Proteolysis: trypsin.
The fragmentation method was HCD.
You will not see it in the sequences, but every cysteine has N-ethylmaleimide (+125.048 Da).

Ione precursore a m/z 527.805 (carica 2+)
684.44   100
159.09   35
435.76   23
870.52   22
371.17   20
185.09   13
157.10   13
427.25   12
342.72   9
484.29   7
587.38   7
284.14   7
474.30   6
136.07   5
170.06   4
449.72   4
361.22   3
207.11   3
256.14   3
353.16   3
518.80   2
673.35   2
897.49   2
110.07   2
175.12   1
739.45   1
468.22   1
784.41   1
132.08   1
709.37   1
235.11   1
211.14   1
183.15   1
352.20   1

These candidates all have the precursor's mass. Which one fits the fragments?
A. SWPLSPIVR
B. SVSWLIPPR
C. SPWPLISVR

C, sequence SPWPLISVR. Matched b and y ions by option: 5 for A, 2 for B and 12 for C.

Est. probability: 99%
Peak identities: y1 at 175.12, y3 at 361.22, y4 at 474.30, y5 at 587.38, y6 at 684.44, y6++ at 342.72, y7 at 870.52, y7++ at 435.76, y8++ at 484.29, b2 at 185.09, b3 at 371.17, b4 at 468.22, y7-NH3++ at 427.25, b3-H2O at 353.16, a2 at 157.10, precursor-H2O++ at 518.80, internal-PL-CO at 183.15, internal-PL at 211.14, internal-PW-CO at 256.14, internal-PW at 284.14, imm W at 159.09